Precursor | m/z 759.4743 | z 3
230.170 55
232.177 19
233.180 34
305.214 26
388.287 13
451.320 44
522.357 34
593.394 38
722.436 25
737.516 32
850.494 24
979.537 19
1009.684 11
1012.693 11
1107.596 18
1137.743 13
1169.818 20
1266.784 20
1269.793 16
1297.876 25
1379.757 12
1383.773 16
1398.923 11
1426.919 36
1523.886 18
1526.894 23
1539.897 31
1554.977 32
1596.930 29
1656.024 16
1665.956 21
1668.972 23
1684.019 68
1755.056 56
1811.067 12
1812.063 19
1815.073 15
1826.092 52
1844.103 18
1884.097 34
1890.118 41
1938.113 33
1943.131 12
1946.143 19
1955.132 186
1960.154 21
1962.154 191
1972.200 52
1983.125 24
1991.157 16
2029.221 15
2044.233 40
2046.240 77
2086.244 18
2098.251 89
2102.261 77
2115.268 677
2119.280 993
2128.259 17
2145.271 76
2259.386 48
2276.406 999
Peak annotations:
- y1 +K(tmtpro), 451.320
- y2 +A, 522.357
- y3 +A, 593.394
- y4 +E, 722.436
- y5 +Q, 850.494
- y6 +E, 979.537
- y7 +Q, 1107.596
- y8 +K(tmtpro), 1539.897
- b1 +(tmtpro)-K(tmtpro), 737.516
- b2 +K(tmtpro), 1169.818
- b3 +Q, 1297.876
- b4 +E, 1426.919
- b5 +Q, 1554.977
- b6 +E, 1684.019
- b7 +A, 1755.056
- b8 +A, 1826.092
- a4, 1398.923
- a6, 1656.024
- prec, 2276.406
- cleaved tag, 305.214
Best candidate: (tmtpro)-K(tmtpro)K(tmtpro)QEQEAAK(tmtpro) (90%)
Modified residues: a TMTpro tag on the N-terminus, a TMTpro tag on K1, a TMTpro tag on K2 and a TMTpro tag on K9
Chemical formula: C76[13C]28H178N18[15N]8O28
Monoisotopic mass: 2275.4006 Da
Precursor mass error: +0.2 ppm
Explained intensity: 34%
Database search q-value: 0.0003
From protein: Cysteine--tRNA ligase, cytoplasmic (Cars1, A6HYC6)
Residues: 754-762
Order not shown by the fragments: none

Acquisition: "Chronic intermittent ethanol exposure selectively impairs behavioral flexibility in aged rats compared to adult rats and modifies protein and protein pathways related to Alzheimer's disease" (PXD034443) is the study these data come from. The sample derives from Rattus norvegicus. Protein cleavage by trypsin. Measured on Q Exactive HF.